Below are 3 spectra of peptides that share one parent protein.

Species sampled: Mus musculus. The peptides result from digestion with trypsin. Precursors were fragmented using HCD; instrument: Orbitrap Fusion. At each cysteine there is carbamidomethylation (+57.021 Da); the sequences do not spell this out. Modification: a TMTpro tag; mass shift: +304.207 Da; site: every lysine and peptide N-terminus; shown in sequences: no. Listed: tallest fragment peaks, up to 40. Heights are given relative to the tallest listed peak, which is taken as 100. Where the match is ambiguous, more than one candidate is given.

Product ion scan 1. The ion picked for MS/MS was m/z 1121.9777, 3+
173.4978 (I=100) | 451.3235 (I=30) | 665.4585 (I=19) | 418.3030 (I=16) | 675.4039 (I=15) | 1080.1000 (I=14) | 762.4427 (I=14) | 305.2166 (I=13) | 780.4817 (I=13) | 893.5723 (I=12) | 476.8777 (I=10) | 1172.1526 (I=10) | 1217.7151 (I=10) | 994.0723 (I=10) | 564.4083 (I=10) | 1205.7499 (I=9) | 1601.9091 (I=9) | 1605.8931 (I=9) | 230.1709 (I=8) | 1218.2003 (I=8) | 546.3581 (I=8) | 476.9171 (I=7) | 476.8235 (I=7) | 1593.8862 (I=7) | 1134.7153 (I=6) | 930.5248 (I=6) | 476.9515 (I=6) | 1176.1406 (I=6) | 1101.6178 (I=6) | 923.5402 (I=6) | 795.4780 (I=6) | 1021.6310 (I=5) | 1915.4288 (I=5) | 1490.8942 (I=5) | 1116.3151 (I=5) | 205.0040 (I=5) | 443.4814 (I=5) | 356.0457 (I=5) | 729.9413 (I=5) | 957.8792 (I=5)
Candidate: LQESPAPEKGEVLGDALQLDTLK - 99%
Marked peaks: intact tag (305.2166), b1 (418.3030), y1 (451.3235), b2 (546.3581), y2 (564.4083), y3 (665.4585), b3 (675.4039), b4 (762.4427), y4 (780.4817), y12^2 (795.4780), y5 (893.5723), b6 (930.5248), b13^2 (994.0723), y6 (1021.6310), b15^2 (1080.1000), prec-17^3 (1116.3151), y7 (1134.7153), b17^2 (1172.1526), y8 (1205.7499), y17^2 (1217.7151), y11 (1490.8942)

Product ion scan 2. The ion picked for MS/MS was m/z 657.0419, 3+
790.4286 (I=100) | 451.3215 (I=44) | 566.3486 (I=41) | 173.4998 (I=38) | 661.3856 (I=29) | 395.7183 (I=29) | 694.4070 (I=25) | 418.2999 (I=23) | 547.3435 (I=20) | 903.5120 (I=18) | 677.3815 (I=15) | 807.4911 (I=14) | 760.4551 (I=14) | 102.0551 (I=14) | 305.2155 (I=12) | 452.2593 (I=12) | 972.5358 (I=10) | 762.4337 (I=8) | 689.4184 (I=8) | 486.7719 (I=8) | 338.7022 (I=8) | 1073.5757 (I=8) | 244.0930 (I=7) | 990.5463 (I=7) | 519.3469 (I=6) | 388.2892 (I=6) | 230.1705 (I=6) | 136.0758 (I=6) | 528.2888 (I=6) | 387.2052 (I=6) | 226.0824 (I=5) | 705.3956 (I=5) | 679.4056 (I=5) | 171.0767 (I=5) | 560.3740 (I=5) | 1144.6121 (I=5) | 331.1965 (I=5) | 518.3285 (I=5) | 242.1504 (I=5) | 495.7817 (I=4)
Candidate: LENELSTALQDK - 99%
Marked peaks: imm(E) (102.0551), EN-18 internal (226.0824), LQ internal (242.1504), EN internal (244.0930), intact tag (305.2155), y3-18^2 (338.7022), b1 (418.2999), y1 (451.3215), a2 (519.3469), b2 (547.3435), y2 (566.3486), b3 (661.3856), y3-17 (677.3815), y3 (694.4070), a4 (762.4337), b4 (790.4286), y4 (807.4911), b5 (903.5120), b6-18 (972.5358), b6 (990.5463), b7-18 (1073.5757), b8-18 (1144.6121)

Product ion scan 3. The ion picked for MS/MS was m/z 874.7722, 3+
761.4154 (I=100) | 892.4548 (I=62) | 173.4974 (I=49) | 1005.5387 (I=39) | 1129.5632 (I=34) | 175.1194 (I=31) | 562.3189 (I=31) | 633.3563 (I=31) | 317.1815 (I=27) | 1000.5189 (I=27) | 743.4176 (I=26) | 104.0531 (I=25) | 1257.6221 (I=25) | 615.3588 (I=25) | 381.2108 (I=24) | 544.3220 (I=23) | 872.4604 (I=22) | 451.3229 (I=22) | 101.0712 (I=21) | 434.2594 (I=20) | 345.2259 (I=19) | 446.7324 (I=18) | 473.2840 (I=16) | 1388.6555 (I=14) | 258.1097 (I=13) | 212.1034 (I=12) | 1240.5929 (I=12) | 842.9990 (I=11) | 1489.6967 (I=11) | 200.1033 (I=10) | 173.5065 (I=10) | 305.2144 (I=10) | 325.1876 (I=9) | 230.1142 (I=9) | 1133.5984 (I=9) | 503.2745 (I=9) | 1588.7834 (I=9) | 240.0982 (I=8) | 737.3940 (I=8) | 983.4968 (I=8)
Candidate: EQAQMLQTMQEQEQAAQGLR - 99%
Marked peaks: imm(Q) (101.0712), imm(M) (104.0531), y1 (175.1194), QA internal (200.1033), QT-18 internal (212.1034), QT internal (230.1142), QE-18 internal (240.0982), QE internal (258.1097), intact tag (305.2144), y3 (345.2259), b1 (434.2594), y4 (473.2840), y5 (544.3220), b2 (562.3189), y6 (615.3588), b3 (633.3563), y7 (743.4176), b4 (761.4154), y8 (872.4604), b5 (892.4548), y9-17 (983.4968), y9 (1000.5189), b6 (1005.5387), y10 (1129.5632), b7 (1133.5984), y11-17 (1240.5929), y11 (1257.6221), y12 (1388.6555)

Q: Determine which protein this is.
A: Nuclear mitotic apparatus protein 1 (Numa1, E9Q7G0).